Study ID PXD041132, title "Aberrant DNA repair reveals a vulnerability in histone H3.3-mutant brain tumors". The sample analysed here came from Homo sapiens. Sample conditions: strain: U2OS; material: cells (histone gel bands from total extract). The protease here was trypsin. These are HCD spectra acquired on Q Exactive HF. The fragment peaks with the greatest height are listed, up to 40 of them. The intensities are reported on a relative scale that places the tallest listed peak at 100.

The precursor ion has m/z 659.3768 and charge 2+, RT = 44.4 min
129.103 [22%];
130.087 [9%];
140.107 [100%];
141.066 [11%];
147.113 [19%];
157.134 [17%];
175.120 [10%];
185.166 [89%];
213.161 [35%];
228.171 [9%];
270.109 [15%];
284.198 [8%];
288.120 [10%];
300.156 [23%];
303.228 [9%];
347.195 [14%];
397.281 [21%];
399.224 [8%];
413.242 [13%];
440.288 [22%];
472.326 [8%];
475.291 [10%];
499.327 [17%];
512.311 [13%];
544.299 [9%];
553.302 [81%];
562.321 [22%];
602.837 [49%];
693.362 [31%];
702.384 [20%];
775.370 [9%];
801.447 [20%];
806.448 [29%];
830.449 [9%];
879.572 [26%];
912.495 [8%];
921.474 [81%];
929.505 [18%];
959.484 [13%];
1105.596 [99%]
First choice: IVK(prop)DLMSKAEK
Match confidence: 90%
Lower-ranked matches: none in contention
Formula: C58H104N14O18S
Error: +1.3 ppm
Share of listed intensity explained: 65%
Backbone bonds with an ion: 9 of 10
Protein: Phosphoglycerate kinase 1 (PGK1, P00558)
Residues: 265-275
Precursor neutral mass: 1316.739 Da
Peak assignments: 1105.596 [y(9)]; 185.166 [a(2)]; 553.302 [y(9)²⁺]; 921.474 [y(8)]; 602.837 [y(10)²⁺]; 213.161 [b(2)]; 693.362 [y(6)]; 806.448 [y(7)]; 300.156 [internal K(prop)D]; 129.103 [y(1)-H2O]; 562.321 [y(5)]; 397.281 [b(3)]; 147.113 [y(1)]; 347.195 [y(3)]; 512.311 [b(4)]; 413.242 [internal K(prop)DL]; 475.291 [y(4)]; 130.087 [y(1)-NH3]; 284.198 [internal VK(prop)]; 399.224 [internal VK(prop)D]